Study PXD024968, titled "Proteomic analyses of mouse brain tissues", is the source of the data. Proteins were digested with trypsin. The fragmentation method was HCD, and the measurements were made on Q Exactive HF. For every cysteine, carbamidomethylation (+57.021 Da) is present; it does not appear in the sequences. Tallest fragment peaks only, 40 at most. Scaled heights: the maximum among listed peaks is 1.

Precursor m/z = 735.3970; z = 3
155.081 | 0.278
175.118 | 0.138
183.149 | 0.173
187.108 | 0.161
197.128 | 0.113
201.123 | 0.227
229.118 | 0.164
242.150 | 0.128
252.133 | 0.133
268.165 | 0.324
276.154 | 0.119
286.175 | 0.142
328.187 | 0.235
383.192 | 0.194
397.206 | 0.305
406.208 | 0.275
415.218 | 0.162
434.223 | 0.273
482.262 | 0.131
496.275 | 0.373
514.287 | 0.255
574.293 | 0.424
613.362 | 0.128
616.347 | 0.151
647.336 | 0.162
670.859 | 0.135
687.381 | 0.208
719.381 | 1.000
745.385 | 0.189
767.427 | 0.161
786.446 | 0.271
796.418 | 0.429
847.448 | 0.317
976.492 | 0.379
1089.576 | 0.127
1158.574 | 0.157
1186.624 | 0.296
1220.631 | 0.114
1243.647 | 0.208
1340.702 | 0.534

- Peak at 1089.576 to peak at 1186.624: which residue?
  A difference of 97.048 is observed; it matches proline (P), residue mass 97.053.

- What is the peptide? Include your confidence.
  VSVLDVPGPPGPIEISNVSAEK 99%

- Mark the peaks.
  y2 276.15; y4 434.22; y6 647.34; y8 847.45; y9 976.49; y10 1089.58; y11 1186.62; y12 1243.65; y13 1340.70; y13++ 670.86; y14++ 719.38; y16++ 796.42; b2 187.11; b3 286.18; b5 514.29; b8 767.43; b3-H2O 268.17; b5-H2O 496.28; PG internal 155.08; VP internal 197.13; IS internal 201.12; LD internal 229.12; PGP internal 252.13; VLD internal 328.19; GPIE internal 397.21; PGPPG internal 406.21; SVLD internal 415.22

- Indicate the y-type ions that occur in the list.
  y2, y4, y6, y8, y9, y10, y11, y12, y13, y14 and y16.

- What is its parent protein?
  Titin (Ttn, A2ASS6), residues 22256 to 22277.

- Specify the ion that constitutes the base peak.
  Identity of m/z 719.381: y14++ - the last 14 residues (PPGPIEISNVSAEK), charge 2+.